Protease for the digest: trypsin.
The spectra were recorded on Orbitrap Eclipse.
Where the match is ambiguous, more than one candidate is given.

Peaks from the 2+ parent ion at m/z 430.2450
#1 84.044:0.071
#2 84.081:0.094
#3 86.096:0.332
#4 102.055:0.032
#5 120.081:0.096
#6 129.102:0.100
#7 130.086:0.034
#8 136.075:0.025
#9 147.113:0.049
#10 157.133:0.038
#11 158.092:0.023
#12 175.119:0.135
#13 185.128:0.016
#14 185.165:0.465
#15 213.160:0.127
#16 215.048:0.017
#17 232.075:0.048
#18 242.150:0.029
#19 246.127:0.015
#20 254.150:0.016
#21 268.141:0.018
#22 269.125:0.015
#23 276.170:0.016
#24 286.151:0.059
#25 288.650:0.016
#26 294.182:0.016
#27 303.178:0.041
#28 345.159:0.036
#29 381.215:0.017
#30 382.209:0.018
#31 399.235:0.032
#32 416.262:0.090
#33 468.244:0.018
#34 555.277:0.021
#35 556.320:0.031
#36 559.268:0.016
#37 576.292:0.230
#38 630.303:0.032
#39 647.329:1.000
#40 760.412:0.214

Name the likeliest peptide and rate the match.
* VLAC(+57.02)LQR | near certain, 99%

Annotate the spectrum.
647.329,y5
185.165,a2
86.096,imm. L/I
576.292,y4
760.412,y6
175.119,y1
213.160,b2
416.262,y3
84.044,imm. Q-17
286.151,y2-17
232.075,AC(+57.02) internal
303.178,y2
157.133,LA-28 internal
345.159,LAC(+57.02) internal
399.235,y3-17
630.303,y5-17
242.150,LQ internal
158.092,y1-17
185.128,LA internal
559.268,y4-17
288.650,y4(2+)

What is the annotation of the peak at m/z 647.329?
The peak at m/z 647.329 is the ion y5, which here means the last 5 residues (ACLQR), charge 1+.

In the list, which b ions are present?
b2.

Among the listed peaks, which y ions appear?
y1, y2, y3, y4, y5 and y6.

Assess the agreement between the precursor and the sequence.
With a calculated m/z of 430.2446, the error comes to +1.0 ppm.